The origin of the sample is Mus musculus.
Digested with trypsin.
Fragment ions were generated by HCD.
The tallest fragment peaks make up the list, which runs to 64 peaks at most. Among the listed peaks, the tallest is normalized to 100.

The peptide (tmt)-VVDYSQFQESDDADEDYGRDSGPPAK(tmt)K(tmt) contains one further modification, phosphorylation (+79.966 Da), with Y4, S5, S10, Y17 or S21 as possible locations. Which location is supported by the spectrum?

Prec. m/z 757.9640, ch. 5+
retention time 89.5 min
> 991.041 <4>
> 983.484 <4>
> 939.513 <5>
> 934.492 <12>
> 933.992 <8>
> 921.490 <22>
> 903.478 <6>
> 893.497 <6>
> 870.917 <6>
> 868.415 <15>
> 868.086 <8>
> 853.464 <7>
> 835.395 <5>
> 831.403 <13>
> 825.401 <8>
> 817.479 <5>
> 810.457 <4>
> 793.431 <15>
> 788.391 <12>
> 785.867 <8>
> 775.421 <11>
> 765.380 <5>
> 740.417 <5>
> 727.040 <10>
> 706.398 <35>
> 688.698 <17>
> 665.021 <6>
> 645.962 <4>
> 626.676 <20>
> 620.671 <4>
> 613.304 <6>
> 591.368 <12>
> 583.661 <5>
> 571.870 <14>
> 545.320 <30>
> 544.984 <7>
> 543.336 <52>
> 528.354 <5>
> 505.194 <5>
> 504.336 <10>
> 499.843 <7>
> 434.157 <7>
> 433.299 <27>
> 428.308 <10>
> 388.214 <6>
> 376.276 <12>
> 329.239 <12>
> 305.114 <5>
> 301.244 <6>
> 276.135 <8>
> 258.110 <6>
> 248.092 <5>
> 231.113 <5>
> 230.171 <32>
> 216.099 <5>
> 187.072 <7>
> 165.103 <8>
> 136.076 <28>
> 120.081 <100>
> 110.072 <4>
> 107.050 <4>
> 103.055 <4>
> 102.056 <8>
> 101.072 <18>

A fit to b5 at 793.431 and b6 at 921.490 is obtained with S10 and not with S5. What is seen for b4 at 706.398, b5 at 793.431 and b6 at 921.490 fits S10 and does not fit Y4. When tested against y11+++ at 545.320, y13+++ at 626.676 and y15+++ at 688.698, the placement at S10 holds and the placement at Y17 does not. It is on S10, making the peptide (tmt)-VVDYSQFQES(ph)DDADEDYGRDSGPPAK(tmt)K(tmt).

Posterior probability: 98%
Fragment assignments: 376.276 = y1, 499.843 = y5++, 528.354 = y6++, 571.870 = y7++, 817.479 = y11++, 545.320 = y11+++, 583.661 = y12+++, 939.513 = y13++, 626.676 = y13+++, 665.021 = y14+++, 688.698 = y15+++, 727.040 = y16+++, 765.380 = y17+++, 329.239 = b1, 428.308 = b2, 543.336 = b3, 706.398 = b4, 793.431 = b5, 921.490 = b6, 775.421 = b5-H2O, 903.478 = b6-H2O, 301.244 = a1, 893.497 = a6, 187.072 = internal DA, 216.099 = internal SQ, 258.110 = internal QE, 276.135 = internal QF, 101.072 = imm. Q, 102.056 = imm. E, 120.081 = imm. F, 136.076 = imm. Y, 230.171 = intact tag